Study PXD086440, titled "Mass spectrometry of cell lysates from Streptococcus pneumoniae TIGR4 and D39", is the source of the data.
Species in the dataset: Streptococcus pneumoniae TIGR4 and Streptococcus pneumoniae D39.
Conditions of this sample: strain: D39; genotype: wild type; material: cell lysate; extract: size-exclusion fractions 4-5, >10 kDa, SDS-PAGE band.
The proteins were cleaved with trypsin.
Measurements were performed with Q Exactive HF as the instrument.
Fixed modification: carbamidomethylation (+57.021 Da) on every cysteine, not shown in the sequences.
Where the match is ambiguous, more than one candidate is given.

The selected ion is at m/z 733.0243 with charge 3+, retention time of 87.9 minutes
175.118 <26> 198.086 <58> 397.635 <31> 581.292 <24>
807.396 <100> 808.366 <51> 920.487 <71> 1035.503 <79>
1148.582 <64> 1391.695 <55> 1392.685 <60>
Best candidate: GTGAGSDFLGWLDLPEKYDR
Conf.: high
Close rivals: n/a
Modifications: none; Elemental formula: C99H145N25O32; Theoretical neutral mass: 2196.0487 Da; Precursor mass error: +1.1 ppm; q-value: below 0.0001; Measured neutral mass: 2196.051 Da; Stretches of unproven order: G1-L9, G10-W11, P15-D19
Interpreted peaks: y(1) at 175.118 | b(3)-H2O at 198.086 | y(6) at 807.396 | y(7) at 920.487 | y(8) at 1035.503 | y(9) at 1148.582 | y(11) at 1391.695